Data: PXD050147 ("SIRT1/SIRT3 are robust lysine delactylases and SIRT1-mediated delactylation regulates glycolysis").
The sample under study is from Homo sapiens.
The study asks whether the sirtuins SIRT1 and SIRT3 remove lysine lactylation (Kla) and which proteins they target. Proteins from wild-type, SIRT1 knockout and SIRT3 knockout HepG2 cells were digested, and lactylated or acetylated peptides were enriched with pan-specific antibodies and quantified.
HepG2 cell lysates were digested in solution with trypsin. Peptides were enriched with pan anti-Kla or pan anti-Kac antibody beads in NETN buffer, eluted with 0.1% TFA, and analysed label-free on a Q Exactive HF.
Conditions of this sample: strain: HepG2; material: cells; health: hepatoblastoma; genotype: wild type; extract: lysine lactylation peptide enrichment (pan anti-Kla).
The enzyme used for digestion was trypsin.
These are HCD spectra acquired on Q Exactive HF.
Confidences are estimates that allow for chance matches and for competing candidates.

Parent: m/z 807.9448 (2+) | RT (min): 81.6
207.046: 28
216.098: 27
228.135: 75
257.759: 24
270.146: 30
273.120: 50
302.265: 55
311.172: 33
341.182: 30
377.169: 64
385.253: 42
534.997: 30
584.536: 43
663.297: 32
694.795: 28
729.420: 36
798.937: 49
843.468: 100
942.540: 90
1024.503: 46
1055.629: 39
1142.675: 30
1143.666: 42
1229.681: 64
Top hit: QSGLSSLVNGK(lac)SPIR
How sure: 0.90
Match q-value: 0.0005; From protein: E3 ubiquitin-protein ligase TRIM33 (TRIM33, Q9UPN9); Position in protein: 851-865; Protein's organism: Homo sapiens; Precursor neutral mass: 1613.875 Da; Residues the ladder does not order: Q1-S2, G10-S12, P13-R15
Fragment ions:
207.046: 28 "?"
216.098: 27 "b2"
228.135: 75 "?"
257.759: 24 "?"
270.146: 30 "?"
273.120: 50 "b3"
302.265: 55 "?"
311.172: 33 "?"
341.182: 30 "?"
377.169: 64 "?"
385.253: 42 "y3"
534.997: 30 "?"
584.536: 43 "?"
663.297: 32 "?"
694.795: 28 "?"
729.420: 36 "y6"
798.937: 49 "p-H2O(2+)"
843.468: 100 "y7"
942.540: 90 "y8"
1024.503: 46 "?"
1055.629: 39 "y9"
1142.675: 30 "y10"
1143.666: 42 "?"
1229.681: 64 "y11"